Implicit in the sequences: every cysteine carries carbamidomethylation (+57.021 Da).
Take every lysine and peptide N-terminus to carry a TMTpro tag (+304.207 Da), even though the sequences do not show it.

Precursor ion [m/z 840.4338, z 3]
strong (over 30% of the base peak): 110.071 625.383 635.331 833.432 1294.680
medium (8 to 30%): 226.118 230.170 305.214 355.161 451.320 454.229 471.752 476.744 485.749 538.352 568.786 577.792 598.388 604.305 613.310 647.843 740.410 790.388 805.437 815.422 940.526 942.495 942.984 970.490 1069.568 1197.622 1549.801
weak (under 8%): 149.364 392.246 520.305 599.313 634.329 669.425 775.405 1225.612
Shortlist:
  SQDPTHPSAPQEVTDSSK 0.99
Chemical formula: C94[13C]14H173N25[15N]4O39
Theoretical neutral mass: 2518.2797 Da
Matched intensity: 92%
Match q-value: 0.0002
From protein: Serine/threonine-protein phosphatase 6 regulatory subunit 1 (Ppp6r1, Q7TSI3)
Position in protein: 750-767
Precursor neutral mass: 2518.280 Da
Order not shown by the fragments: P4-T5, P7-S8, V13-T14
Peak annotations:
m/z 451.320: y1 +K
m/z 538.352: y2 +S
m/z 625.383: y3 +S
m/z 740.410: y4 +D
m/z 940.526: y6 +VT
m/z 1069.568: y7 +E
m/z 1197.622: y8 +Q
m/z 599.313: y8++
m/z 1294.680: y9 +P
m/z 647.843: y9++
m/z 1549.801: y12 +PSA
m/z 775.405: y12++
m/z 942.984: y15++ +PTH
m/z 392.246: b1 +S
m/z 520.305: b2 +Q
m/z 635.331: b3 +D
m/z 833.432: b5 +PT
m/z 970.490: b6 +H
m/z 485.749: b6++
m/z 577.792: b8++ +PS
m/z 1225.612: b9 +A
m/z 613.310: b9++
m/z 790.388: b12++ +PQE
m/z 815.422: b5-H2O
m/z 476.744: b6-H2O++
m/z 568.786: b8-H2O++
m/z 604.305: b9-H2O++
m/z 805.437: a5
m/z 942.495: a6
m/z 226.118: PQ internal
m/z 355.161: PQE internal
m/z 454.229: PQEV internal
m/z 110.071: imm(H)
m/z 305.214: tag ion

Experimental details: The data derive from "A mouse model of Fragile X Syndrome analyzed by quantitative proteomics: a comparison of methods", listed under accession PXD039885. Species sampled: Mus musculus. Recorded for this sample: material: cerebellum; tmt mix: wild type and Fmr1 knockout. Digestion enzyme: trypsin. These are HCD spectra acquired on Orbitrap Eclipse.